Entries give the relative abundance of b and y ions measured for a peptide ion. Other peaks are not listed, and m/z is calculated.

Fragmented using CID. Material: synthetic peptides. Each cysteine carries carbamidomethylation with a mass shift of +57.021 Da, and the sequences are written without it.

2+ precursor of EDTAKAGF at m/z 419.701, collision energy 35
166.086	999	y1
223.108	891	y2
245.077	122	b2
273.132	13	b5²⁺
294.145	959	y3
297.666	621	y6²⁺
308.650	27	b6²⁺
337.161	338	b7²⁺
346.124	405	b3
355.179	108	y7²⁺
493.277	459	y5
545.257	95	b5
594.325	324	y6
616.294	95	b6
673.315	175	b7
709.352	40	y7

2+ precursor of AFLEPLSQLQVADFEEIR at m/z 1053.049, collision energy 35
332.197	30	b3
417.246	60	y3
461.239	70	b4
546.288	110	y4
553.777	30	y9²⁺
558.292	20	b5
671.376	110	b6
674.349	10	y11²⁺
693.357	180	y5
717.865	10	y12²⁺
758.408	80	b7
774.407	170	y13²⁺
808.384	330	y6
822.933	999	y14²⁺
879.421	619	y7
886.467	130	b8
887.455	220	y15²⁺
943.997	80	y16²⁺
978.489	420	y8
999.551	280	b9
1017.531	90	y17²⁺
1106.548	320	y9
1127.609	160	b10
1219.632	260	y10
1226.678	350	b11
1297.715	160	b12
1347.690	130	y11
1412.742	80	b13
1434.722	260	y12
1547.806	20	y13
1559.810	50	b14
1644.859	410	y14
1688.853	50	b15
1773.902	20	y15
1817.896	30	b16
1930.980	40	b17

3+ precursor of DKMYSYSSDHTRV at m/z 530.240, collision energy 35
244.129	70	b2
256.651	60	y4²⁺
274.187	10	y2
314.164	20	y5²⁺
357.680	90	y6²⁺
375.235	130	y3
401.196	70	y7²⁺
481.700	60	b8²⁺
482.728	70	y8²⁺
512.294	160	y4
538.233	10	b4
607.743	380	b10²⁺
625.265	30	b5
627.321	50	y5
673.296	999	y11²⁺
714.353	70	y6
736.317	40	b12²⁺
737.343	10	y12²⁺
788.328	20	b6
801.385	80	y7
964.448	20	y8
1051.480	30	y9
1077.419	20	b9